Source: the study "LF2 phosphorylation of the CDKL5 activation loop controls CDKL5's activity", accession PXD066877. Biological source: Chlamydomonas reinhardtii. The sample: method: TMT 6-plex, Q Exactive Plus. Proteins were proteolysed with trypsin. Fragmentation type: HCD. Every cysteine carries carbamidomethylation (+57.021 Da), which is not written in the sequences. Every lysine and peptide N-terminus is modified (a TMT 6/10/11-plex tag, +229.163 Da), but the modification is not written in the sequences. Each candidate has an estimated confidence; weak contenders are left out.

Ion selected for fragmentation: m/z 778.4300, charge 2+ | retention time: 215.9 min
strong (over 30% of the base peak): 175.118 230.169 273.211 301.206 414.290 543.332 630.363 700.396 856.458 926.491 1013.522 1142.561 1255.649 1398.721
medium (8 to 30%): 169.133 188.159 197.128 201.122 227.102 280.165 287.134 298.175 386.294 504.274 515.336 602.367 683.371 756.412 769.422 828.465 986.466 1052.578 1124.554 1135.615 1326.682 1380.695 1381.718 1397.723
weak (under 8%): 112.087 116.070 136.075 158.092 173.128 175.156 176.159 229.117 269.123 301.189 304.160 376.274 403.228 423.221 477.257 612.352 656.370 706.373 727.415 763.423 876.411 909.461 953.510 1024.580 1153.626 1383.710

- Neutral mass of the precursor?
  Taking the proton mass 1.00728 off the m/z and then multiplying by 2 gives 1554.845 Da.

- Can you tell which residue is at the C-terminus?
  R = arginine.

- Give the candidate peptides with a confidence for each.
  AIESPEPVTVER
Estimated confidence: secure
Competing matches: -

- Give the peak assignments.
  {"y1": 175.118, "y2": 304.160, "y3": 403.228, "y4": 504.274, "y6": 700.396, "y8": 926.491, "y9": 1013.522, "y10": 1142.561, "y11": 1255.649, "b1": 301.206, "b2": 414.290, "b3": 543.332, "b4": 630.363, "b5": 727.415, "b6": 856.458, "b7": 953.510, "b8": 1052.578, "b9": 1153.626, "y1-NH3": 158.092, "y2-NH3": 287.134, "y6-NH3": 683.371, "y8-NH3": 909.461, "y10-H2O": 1124.554, "b4-H2O": 612.352, "b9-H2O": 1135.615, "a1": 273.211, "a2": 386.294, "a3": 515.336, "a4": 602.367, "a6": 828.465, "a8": 1024.580, "prec-H2O^2": 769.422, "int. PV-CO": 169.133, "int. VT-CO": 173.128, "int. PV": 197.128, "int. VT": 201.122, "int. PE": 227.102, "int. VE": 229.117, "int. PVT-H2O": 280.165, "int. PVT": 298.175, "int. PEPV": 423.221, "imm(R-NH3)": 112.087, "intact tag": 230.169}

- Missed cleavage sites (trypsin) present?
  It has none.

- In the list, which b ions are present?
  b1, b2, b3, b4, b5, b6, b7, b8 and b9.

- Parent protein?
  VWFA domain-containing protein (CHLRE_13g589350v5, A0A2K3D0Z1), residues 216 to 227 (shared; other genes: 1).

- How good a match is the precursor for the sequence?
  Theoretical m/z 778.4301; mass error -0.1 ppm.